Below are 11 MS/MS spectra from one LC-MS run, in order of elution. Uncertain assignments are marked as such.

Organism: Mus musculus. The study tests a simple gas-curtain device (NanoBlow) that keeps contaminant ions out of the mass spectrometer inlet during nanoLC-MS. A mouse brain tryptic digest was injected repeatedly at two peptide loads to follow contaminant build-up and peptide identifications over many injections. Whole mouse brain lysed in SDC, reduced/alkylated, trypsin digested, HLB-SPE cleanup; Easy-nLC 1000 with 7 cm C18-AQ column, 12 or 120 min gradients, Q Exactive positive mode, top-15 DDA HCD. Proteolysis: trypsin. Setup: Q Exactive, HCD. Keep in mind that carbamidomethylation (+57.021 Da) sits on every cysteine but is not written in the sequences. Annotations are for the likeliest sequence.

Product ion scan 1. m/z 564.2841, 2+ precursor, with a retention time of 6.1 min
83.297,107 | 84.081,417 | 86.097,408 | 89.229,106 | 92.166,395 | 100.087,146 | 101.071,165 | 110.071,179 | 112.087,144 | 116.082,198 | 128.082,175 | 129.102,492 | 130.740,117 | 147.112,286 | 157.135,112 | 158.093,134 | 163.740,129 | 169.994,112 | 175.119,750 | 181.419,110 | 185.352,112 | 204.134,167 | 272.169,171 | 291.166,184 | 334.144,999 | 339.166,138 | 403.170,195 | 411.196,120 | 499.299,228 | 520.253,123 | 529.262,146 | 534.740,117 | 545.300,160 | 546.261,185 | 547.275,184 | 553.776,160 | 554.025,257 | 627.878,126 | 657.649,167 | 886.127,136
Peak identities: no assignments
Best candidate: not identified

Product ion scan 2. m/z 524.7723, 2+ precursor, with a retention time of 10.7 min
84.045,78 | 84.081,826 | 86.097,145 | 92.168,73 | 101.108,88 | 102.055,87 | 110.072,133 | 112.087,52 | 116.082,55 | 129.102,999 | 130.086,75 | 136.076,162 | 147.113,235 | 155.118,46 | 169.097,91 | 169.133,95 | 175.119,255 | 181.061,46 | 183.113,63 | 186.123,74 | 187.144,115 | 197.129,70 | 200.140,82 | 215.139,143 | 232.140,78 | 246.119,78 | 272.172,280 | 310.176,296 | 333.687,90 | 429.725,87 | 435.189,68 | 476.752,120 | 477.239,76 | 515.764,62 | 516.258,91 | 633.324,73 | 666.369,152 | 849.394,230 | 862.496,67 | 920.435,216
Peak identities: 175.119 -> y1; 633.324 -> y5; 849.394 -> y7; 920.435 -> y8; 200.140 -> b2; 183.113 -> b2-NH3; 101.108 -> a1; 515.764 -> parent-H2O 2+; 516.258 -> parent-NH3 2+; 84.045 -> immonium E-H2O; 84.081 -> immonium K-NH3; 86.097 -> immonium L/I; 102.055 -> immonium E; 112.087 -> immonium R-NH3
Best candidate: KASESELER - very likely, 85% / something unlisted - long shot, 15%
Matched intensity: 38%
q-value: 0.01
Order not fixed by the main ion series: S3-E4, S5-E8

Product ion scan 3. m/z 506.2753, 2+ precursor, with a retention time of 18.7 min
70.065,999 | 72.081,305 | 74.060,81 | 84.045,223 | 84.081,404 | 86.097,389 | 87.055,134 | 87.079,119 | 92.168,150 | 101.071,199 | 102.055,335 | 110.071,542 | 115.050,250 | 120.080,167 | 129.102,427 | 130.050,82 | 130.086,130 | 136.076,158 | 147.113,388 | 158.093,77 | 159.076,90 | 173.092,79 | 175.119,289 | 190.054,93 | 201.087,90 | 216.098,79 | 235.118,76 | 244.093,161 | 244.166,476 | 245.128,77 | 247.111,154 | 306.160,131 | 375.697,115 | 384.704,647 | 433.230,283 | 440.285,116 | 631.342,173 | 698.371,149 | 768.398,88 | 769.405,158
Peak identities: no assignments
Best candidate: unidentified

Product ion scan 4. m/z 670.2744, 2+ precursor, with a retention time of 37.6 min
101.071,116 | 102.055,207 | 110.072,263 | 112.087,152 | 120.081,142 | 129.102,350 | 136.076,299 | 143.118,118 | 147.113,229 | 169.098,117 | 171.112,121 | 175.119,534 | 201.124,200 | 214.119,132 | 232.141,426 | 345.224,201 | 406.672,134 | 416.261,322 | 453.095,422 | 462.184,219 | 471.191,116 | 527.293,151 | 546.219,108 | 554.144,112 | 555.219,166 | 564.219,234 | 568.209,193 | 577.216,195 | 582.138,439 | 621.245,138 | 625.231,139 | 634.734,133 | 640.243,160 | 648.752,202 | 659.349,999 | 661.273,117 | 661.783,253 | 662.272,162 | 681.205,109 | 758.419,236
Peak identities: no assignments
Best candidate: unknown

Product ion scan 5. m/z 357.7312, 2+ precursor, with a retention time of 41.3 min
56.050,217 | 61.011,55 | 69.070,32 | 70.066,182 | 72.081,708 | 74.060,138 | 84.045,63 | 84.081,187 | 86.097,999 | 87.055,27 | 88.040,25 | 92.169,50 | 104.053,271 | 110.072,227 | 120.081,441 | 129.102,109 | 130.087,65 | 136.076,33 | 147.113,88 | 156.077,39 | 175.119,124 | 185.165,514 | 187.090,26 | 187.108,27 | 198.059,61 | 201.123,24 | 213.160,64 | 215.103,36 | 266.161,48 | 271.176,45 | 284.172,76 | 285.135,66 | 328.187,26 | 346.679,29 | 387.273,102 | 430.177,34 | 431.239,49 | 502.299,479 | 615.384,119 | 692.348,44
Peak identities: no assignments
Best candidate: not identified

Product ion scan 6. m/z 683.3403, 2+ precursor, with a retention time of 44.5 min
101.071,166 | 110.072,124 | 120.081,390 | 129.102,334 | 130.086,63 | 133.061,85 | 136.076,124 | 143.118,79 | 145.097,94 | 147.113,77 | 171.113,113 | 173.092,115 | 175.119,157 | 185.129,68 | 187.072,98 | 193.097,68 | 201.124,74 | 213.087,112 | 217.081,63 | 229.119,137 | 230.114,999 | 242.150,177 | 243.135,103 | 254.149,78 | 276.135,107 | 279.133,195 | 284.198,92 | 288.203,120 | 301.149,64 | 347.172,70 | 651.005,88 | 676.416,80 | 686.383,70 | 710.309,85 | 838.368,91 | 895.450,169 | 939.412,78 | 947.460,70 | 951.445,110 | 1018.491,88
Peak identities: 175.119 -> y1; 710.309 -> y6; 838.368 -> y7; 951.445 -> y8; 173.092 -> b2; 145.097 -> a2; 101.071 -> immonium Q; 136.076 -> immonium Y
Best candidate: TAELLQDEYAGR - very likely, 85% / something unlisted - long shot, 15%
Matched intensity: 17%
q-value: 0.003
Order not fixed by the main ion series: T1-A2, E3-L4, D7-G11

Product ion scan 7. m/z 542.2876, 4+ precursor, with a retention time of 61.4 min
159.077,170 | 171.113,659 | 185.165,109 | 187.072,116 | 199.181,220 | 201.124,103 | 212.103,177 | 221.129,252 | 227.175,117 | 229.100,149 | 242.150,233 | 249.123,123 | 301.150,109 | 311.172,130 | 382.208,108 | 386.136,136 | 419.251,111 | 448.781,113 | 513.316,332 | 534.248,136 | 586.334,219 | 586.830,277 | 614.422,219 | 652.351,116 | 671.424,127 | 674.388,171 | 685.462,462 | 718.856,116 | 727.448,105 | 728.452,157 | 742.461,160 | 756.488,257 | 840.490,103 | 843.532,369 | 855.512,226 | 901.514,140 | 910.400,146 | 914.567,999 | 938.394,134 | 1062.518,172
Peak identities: no assignments
Best candidate: unassigned

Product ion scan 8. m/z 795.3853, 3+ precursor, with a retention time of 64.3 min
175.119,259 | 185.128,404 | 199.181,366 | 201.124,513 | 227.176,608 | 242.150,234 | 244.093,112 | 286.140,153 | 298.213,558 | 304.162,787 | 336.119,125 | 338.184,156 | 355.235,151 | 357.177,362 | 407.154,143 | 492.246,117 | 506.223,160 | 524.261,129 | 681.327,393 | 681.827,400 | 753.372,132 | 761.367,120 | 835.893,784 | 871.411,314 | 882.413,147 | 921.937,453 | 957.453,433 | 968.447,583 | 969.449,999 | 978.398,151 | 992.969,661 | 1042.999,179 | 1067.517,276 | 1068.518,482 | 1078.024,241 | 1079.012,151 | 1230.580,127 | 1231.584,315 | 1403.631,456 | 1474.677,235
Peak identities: no assignments
Best candidate: no confident match
Seems to contain ions of: IAGDYVSEEVWYR (2+), giving 175.119 -> y1; 185.128 -> b2; 242.150 -> b3; 338.184 -> y2; 357.177 -> b4; 524.261 -> y3; 968.447 -> y7; 1067.517 -> y8; 1230.580 -> y9

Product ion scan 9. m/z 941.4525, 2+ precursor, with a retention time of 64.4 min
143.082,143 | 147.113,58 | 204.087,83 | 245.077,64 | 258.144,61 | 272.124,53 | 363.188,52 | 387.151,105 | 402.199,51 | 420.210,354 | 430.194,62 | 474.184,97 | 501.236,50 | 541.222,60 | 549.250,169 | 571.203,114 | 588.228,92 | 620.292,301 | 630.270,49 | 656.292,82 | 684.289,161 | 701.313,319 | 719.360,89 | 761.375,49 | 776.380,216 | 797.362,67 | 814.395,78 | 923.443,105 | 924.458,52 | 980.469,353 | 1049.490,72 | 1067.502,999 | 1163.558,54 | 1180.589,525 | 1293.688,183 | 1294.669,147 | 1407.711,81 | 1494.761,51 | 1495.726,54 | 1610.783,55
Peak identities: no assignments
Best candidate: no reliable match

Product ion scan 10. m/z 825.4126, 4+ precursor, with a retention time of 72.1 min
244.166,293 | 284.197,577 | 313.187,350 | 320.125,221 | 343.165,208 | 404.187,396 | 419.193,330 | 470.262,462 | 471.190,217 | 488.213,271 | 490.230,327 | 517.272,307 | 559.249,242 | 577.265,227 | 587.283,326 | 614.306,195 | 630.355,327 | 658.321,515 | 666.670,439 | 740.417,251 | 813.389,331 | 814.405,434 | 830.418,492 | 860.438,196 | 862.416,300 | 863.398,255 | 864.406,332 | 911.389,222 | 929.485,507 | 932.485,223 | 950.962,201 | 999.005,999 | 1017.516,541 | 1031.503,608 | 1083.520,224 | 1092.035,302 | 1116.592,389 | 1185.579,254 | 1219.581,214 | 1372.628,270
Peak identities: no assignments
Best candidate: no reliable match

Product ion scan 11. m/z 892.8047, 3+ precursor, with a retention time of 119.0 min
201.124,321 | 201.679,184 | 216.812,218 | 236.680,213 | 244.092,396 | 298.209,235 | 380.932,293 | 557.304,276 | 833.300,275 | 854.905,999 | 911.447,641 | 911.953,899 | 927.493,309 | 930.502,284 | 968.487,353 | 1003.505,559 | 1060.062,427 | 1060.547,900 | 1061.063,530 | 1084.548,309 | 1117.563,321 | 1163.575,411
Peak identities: no assignments
Best candidate: none found